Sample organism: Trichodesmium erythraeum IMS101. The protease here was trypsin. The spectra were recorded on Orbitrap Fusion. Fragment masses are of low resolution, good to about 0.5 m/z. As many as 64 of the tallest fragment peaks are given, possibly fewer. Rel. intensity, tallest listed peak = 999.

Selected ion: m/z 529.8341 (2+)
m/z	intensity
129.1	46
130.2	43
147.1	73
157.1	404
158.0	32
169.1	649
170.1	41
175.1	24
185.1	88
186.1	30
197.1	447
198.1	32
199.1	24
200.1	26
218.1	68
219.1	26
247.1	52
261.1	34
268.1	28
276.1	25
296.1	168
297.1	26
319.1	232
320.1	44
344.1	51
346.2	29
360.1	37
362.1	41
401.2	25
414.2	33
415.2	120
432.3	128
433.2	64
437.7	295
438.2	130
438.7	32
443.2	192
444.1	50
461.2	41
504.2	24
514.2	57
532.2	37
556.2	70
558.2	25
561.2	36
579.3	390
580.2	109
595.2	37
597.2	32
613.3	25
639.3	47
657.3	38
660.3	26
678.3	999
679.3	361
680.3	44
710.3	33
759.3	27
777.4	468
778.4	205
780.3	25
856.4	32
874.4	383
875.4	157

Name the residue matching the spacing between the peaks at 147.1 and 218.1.
The gap amounts to 71.0; the matching residue is alanine (A) at residue mass 71.0.

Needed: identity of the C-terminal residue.
Residue: lysine (K).

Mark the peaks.
y1 +K (147.1), y2 +A (218.1), y3 +T (319.1), y4 +L (432.3), y5 +F (579.3), y6 +V (678.3), y7 +V (777.4), y8 +P (874.4), y8^2 (437.7), b2 +AL (185.1), y1-H2O (129.1), y2-H2O (200.1), y4-H2O (414.2), y4-NH3 (415.2), y5-H2O (561.2), y6-H2O (660.3), y7-H2O (759.3), a2 (157.1), y5 iso1 (580.2), y6 iso1 (679.3), y7 iso1 (778.4), y8 iso1 (875.4)

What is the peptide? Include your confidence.
* ALPVVFLTAK	high, 99%

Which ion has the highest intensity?
Ion: y6. m/z: 678.3. Corresponds to the last 6 residues (VFLTAK), charge 1+.

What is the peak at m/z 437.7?
m/z 437.7 is labelled y8^2, which refers to the last 8 residues (PVVFLTAK), charge 2+.